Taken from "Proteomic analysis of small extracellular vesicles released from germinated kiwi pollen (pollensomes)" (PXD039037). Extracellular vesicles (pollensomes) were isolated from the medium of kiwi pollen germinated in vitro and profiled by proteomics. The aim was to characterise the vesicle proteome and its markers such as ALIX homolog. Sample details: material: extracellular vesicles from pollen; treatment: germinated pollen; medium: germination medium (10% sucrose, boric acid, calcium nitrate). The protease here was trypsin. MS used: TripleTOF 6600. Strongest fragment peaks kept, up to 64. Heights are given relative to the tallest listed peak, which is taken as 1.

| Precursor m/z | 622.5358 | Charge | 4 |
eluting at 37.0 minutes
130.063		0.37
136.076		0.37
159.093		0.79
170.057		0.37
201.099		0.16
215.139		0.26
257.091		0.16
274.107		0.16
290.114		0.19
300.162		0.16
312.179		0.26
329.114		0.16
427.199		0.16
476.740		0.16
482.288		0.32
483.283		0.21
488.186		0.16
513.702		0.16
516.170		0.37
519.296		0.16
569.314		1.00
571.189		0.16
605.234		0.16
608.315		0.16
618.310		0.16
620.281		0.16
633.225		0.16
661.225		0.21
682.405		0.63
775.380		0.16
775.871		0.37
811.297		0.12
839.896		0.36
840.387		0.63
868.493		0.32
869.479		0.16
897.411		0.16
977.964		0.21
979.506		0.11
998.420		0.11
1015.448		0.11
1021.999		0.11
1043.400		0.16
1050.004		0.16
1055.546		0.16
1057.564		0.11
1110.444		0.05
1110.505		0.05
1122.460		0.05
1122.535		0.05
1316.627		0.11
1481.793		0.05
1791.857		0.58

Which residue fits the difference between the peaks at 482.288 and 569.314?
The distance between the peaks is 87.026, which fits the residue mass of serine (S), 87.032.

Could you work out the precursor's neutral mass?
2486.114 Da, the result of (m/z minus 1.00728) times 4.

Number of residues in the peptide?
A total of 20 residues.

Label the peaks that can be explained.
312.18 = y2 | 482.29 = y4 | 569.31 = y5 | 682.41 = y6 | 868.49 = y7 | 775.38 = y12++ | 839.90 = y13++ | 1791.86 = y14 | 977.96 = y15++ | 1050.00 = y17++ | 136.08 = immonium Y | 159.09 = immonium W

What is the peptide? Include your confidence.
  WSDGSYLEDQDHWWLSGIHR (confidence 0.99)

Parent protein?
beta-galactosidase (CEY00_Acc11159, A0A2R6R1K9), residues 103 to 122.

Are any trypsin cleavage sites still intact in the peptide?
No site was missed.